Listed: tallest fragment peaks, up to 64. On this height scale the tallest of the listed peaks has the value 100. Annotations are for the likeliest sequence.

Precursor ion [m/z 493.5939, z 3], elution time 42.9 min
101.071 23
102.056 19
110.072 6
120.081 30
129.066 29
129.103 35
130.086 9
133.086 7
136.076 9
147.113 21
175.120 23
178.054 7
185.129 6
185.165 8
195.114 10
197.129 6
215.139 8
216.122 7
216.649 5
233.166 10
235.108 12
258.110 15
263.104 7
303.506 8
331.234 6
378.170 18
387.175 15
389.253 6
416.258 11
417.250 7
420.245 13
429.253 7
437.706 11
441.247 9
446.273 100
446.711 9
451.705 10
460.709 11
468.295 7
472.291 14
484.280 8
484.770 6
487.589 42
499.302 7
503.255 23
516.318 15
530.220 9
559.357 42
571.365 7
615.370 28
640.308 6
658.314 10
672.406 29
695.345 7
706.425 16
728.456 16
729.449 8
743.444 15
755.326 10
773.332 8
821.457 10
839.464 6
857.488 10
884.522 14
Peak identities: {"y1+ +R": 175.120, "y3+ +TI": 389.253, "y4+ +G": 446.273, "y5+ +L": 559.357, "y6+ +F": 706.425, "y7+ +D": 821.457, "y11+++": 441.247, "b4+": 530.220, "b5+ +K": 658.314, "b6+ +D": 773.332, "b6++": 387.175, "b7++ +F": 460.709, "y4-NH3+": 429.253, "b5-H2O+": 640.308, "b6-H2O+": 755.326, "b6-H2O++": 378.170, "b7-H2O++": 451.705, "precursor-H2O+++": 487.589, "int TI-H2O": 197.129, "int TI": 215.139, "int DF-CO": 235.108, "int DF": 263.104, "Imm-E": 102.056, "Imm-F": 120.081}
Putative IDs:
1) [+42.0106]-DRSEKDFLGTIR (prob. 80%)
2) something unlisted (prob. 20%)
Precursor neutral mass: 1477.760 Da

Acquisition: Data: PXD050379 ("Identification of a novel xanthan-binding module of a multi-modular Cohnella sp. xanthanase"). Origin (species): Cohnella sp. Experimental condition: strain: 56 VKM B-36720; genome: JAZDQE000000000; material: culture supernatant (secretome); extract: in-gel tryptic digest. Digest: trypsin. The measurements used Q Exactive HF as the mass spectrometer and HCD for fragmentation.